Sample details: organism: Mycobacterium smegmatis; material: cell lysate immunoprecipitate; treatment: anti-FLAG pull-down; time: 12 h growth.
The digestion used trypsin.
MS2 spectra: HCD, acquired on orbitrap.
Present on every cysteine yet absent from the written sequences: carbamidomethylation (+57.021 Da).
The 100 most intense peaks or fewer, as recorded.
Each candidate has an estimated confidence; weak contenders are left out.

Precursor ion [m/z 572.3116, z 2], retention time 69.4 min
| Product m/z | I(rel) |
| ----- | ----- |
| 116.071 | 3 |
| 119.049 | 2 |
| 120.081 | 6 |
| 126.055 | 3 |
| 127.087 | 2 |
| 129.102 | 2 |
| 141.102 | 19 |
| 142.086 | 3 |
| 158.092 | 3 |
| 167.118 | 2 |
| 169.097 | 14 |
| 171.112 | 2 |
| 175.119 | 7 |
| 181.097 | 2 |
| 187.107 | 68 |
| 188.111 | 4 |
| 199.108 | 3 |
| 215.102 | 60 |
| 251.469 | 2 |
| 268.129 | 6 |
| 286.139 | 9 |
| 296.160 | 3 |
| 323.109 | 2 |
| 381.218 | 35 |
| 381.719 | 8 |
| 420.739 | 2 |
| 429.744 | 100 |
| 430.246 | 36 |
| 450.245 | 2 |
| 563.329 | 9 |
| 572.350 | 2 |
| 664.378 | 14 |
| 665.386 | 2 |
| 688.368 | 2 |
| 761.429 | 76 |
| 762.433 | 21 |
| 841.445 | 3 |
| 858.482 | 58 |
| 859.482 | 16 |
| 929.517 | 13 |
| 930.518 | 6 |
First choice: DVAPPTLQFR
How sure: 99%
Chemical formula: C52H82N14O15 | Precursor mass error: +0.2 ppm | Explained intensity: 96% | Order not shown by the fragments: D1-V2, Q8-F9
Labelled peaks: 120.081 imm F; 141.102 internal AP-CO; 158.092 y1-NH3; 169.097 internal AP; 171.112 internal VA; 175.119 y1; 181.097 internal PT-H2O; 187.107 a2; 188.111 a2 13C; 199.108 internal PT; 215.102 b2; 268.129 b3-H2O; 286.139 b3; 296.160 internal PPT; 381.218 y6^2; 381.719 y6^2 13C; 420.739 y7-H2O^2; 429.744 y7^2; 430.246 y7^2 13C; 450.245 y3; 563.329 y4; 664.378 y5; 665.386 y5 13C; 761.429 y6; 762.433 y6 13C; 858.482 y7; 859.482 y7 13C; 929.517 y8; 930.518 y8 13C